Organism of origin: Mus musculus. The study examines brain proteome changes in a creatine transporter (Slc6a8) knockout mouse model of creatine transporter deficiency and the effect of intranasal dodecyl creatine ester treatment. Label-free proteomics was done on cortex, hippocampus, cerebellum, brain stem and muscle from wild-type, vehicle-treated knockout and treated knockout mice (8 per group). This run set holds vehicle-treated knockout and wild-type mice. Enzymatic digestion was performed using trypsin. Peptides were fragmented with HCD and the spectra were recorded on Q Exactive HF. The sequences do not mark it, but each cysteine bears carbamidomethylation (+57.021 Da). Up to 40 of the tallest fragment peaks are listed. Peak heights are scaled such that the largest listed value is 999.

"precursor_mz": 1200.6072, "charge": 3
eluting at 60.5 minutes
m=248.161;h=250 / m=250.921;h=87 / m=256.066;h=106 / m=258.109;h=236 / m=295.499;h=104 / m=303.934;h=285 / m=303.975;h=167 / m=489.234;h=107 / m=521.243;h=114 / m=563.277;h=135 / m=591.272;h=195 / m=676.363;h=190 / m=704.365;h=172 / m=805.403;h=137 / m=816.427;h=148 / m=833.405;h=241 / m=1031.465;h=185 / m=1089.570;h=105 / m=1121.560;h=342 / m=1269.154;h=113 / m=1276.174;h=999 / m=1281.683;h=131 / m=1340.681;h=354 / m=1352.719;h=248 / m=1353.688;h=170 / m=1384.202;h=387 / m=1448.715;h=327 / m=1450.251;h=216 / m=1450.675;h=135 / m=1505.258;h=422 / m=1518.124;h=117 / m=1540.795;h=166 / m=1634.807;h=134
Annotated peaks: 248.161 (y2), 258.109 (int GEA), 591.272 (b6), 676.363 (a7), 704.365 (b7), 805.403 (a8), 833.405 (b8), 1031.465 (b10-H2O), 1121.560 (y21++), 1276.174 (y24++), 1340.681 (y25++), 1352.719 (y14), 1384.202 (y26++), 1448.715 (y27++), 1505.258 (y28++), 1540.795 (y29++)
Potential peptides:
1. YGIGEALESEPVIACNPYKRPGPPSTPEASAITK, probability 90%
Modified residues: only the fixed ones | Molecular formula: C159H251N41O52S | Calculated mass: 3598.7977 Da | From protein: Titin (Ttn, A2ASS6) | Residues: 26671-26704